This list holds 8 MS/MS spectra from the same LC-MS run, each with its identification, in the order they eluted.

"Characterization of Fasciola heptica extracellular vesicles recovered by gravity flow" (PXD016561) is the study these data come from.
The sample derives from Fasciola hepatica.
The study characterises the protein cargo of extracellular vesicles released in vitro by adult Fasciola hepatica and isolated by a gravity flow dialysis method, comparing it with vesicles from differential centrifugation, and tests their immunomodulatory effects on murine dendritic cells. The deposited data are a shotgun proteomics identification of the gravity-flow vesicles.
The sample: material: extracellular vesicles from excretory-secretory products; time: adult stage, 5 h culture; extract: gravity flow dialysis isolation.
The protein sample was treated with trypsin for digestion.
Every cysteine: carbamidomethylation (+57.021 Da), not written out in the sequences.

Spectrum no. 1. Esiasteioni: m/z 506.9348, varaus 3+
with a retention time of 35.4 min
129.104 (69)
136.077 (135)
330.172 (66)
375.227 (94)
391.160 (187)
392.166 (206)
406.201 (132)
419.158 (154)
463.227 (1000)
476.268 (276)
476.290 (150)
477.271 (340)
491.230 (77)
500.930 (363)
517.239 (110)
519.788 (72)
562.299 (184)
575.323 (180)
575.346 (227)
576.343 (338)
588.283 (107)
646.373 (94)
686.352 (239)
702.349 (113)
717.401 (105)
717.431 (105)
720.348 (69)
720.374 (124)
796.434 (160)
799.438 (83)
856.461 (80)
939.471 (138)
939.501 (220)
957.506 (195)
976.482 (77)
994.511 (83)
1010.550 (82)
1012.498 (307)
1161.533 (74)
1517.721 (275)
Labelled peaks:
463.227,y5
562.299,y6 +V
720.374,y8 +GT
686.352,b6
799.438,b7 +L
856.461,b8 +G
957.506,b9 +T
702.349,y8-H2O
939.501,b9-H2O
519.788,b10-H2O²⁺
500.930,parent-H2O³⁺
Likeliest peptide: KQSQVDLGTVGSGSR
Confidence in the match: high, 90%
Alternatives: -

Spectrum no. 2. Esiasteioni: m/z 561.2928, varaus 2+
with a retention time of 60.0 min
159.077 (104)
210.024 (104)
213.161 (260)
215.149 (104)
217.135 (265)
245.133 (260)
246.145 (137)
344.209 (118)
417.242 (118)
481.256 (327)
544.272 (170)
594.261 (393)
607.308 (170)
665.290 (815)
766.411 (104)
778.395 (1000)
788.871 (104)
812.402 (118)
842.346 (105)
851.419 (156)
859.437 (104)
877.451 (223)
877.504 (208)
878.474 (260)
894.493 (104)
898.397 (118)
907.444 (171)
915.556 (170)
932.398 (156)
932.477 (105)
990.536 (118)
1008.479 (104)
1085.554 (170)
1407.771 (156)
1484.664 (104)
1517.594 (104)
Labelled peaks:
594.261,y5
778.395,y7 +LA
877.451,y8 +V
990.536,y9 +L
245.133,b2 +ML
859.437,y8-H2O
217.135,a2
Likeliest peptide: MLVLATTGCR
Confidence in the match: high, 90%
Alternatives: -

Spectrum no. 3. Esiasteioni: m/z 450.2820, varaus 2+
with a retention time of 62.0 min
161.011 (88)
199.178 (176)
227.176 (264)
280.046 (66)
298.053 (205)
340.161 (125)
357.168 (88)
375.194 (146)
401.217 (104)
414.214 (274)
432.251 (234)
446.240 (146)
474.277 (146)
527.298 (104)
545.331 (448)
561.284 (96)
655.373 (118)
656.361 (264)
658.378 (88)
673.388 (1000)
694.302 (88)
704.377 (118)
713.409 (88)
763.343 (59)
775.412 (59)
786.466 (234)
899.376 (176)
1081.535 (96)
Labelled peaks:
432.251,y4
545.331,y5 +I
673.388,y6 +Q
786.466,y7 +L
227.176,b2 +LL
655.373,y6-H2O
656.361,y6-NH3
199.178,a2
Likeliest peptide: LLQIDAVK
Confidence in the match: very high, 99%
Alternatives: -

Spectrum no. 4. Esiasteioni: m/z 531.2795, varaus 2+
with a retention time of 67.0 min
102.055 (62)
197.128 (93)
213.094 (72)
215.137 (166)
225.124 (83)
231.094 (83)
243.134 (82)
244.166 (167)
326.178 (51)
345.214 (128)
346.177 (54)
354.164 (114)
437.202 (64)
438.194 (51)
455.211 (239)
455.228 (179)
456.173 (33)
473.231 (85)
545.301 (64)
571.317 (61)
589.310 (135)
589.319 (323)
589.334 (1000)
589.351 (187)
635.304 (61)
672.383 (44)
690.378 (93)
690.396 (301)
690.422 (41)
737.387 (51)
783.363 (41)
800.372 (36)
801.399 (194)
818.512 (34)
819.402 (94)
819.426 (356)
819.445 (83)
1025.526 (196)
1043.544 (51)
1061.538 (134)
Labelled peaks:
244.166,y2 +PK
345.214,y3 +T
589.334,y5 +PF
690.378,y6 +T
819.426,y7 +E
243.134,b2 +EL
225.124,b2-H2O
354.164,b3-H2O
455.211,b4-H2O
102.055,a1
215.137,a2
346.177,int. TPF
Likeliest peptide: ELETPFTPK
Confidence in the match: very high, 99%
Alternatives: -

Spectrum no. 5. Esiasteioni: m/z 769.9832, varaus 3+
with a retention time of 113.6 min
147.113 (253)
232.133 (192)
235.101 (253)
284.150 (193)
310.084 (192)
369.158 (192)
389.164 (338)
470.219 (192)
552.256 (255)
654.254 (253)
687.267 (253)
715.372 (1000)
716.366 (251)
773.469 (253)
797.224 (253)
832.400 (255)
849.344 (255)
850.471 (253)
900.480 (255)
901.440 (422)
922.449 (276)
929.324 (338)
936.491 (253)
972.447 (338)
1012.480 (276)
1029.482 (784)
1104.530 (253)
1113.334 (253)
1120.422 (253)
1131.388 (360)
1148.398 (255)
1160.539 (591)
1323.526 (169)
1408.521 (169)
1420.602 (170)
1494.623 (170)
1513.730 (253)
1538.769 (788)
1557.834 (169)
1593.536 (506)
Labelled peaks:
147.113,y1 +K
715.372,y5
1029.482,y8 +ENA
1160.539,y9 +M
654.254,b6
1148.398,b11
1408.521,b13 +ME
1012.480,y8-NH3
1420.602,y12-NH3
1131.388,b11-NH3
1120.422,a11
Likeliest peptide: DFGNYGCGGGYMENAYEYLK
Confidence in the match: high, 90%
Alternatives: -

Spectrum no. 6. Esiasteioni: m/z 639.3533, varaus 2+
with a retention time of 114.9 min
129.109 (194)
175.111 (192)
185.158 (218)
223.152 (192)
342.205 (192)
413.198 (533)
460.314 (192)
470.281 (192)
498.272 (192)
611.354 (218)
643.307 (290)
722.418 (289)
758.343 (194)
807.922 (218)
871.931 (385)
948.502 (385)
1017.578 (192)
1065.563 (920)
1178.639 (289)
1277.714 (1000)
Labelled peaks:
460.314,y4
722.418,y6 +FD
1065.563,y9 +EDV
1178.639,y10 +L
342.205,b3 +VLE
1277.714,parent
Likeliest peptide: VLEDVFDTIVK
Confidence in the match: very high, 99%
Alternatives: -

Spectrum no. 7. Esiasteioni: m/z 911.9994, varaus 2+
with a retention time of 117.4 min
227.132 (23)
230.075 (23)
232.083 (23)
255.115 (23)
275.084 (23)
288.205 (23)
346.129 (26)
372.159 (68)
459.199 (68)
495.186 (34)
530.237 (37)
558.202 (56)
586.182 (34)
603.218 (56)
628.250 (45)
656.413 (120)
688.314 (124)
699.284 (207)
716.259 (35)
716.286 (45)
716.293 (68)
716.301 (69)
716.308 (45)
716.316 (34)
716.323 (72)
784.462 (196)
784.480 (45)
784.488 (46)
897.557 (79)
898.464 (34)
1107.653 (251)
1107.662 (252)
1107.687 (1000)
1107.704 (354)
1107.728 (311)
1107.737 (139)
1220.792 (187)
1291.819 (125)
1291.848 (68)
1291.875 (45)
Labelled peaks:
288.205,y2 +LR
656.413,y6
784.462,y8 +GA
897.557,y9 +L
1107.687,y11 +PL
1220.792,y12 +I
1291.819,y13 +A
372.159,b4
603.218,b6 +CA
716.301,b7 +I
586.182,b6-NH3
699.284,b7-NH3
688.314,a7
275.084,int. NC
Likeliest peptide: AGENCAIPLLGAGPTLLR
Confidence in the match: high, 90%
Alternatives: -

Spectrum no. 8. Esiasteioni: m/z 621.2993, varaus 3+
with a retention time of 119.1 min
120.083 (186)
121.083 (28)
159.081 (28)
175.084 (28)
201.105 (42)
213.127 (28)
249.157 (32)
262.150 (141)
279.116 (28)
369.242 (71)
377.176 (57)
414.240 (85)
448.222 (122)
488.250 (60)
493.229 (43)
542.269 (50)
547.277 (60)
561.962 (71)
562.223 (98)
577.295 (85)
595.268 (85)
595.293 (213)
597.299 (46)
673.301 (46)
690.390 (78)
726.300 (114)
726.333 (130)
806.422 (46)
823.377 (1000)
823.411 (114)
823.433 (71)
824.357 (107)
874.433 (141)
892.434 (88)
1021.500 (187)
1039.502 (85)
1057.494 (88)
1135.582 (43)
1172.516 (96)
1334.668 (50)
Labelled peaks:
262.150,y2 +SR
377.176,y3 +D
448.222,y4 +A
595.293,y5 +F
726.333,y6 +M
823.377,y7 +P
1057.494,y9 +SF
1172.516,y10 +D
414.240,b4
577.295,b5 +Y
690.390,b6 +I
892.434,b8 +DS
1039.502,b9 +F
874.433,b8-H2O
1021.500,b9-H2O
120.083,immonium F
Likeliest peptide: ALQTYIDSFPMFADSR
Confidence in the match: very high, 99%
Alternatives: -